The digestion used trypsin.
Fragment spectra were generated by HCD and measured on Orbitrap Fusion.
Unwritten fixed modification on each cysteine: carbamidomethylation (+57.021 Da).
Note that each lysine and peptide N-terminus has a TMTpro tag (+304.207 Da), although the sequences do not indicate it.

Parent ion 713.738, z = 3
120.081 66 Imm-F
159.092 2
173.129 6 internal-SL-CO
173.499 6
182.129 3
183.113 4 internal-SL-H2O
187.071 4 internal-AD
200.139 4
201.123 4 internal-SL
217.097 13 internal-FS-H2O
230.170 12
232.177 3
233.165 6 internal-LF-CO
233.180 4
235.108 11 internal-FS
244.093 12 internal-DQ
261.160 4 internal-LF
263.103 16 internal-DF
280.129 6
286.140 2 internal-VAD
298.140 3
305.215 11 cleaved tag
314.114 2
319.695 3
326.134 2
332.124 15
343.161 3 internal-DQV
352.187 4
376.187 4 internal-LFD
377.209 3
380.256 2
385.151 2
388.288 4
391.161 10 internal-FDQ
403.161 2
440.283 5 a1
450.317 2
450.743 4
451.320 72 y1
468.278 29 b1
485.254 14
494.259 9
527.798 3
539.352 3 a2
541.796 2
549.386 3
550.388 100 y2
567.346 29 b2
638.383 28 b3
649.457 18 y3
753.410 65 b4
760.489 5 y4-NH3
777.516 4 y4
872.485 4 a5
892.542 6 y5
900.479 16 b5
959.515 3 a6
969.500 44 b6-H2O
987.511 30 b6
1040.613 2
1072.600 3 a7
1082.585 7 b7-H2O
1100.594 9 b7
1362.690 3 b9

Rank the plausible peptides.
YVADFSLFDQVVK
Reliability: 0.99
Other candidates: nothing close

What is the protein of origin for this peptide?
ATP-sensitive inward rectifier potassium channel 10 (Kcnj10, P49655), residues 323 to 335.

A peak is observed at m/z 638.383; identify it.
m/z 638.383 corresponds to b3, i.e. the first 3 residues (YVA), charge 1+.

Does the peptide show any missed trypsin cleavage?
No missed cleavages.

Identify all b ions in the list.
b1, b2, b3, b4, b5, b6, b7 and b9.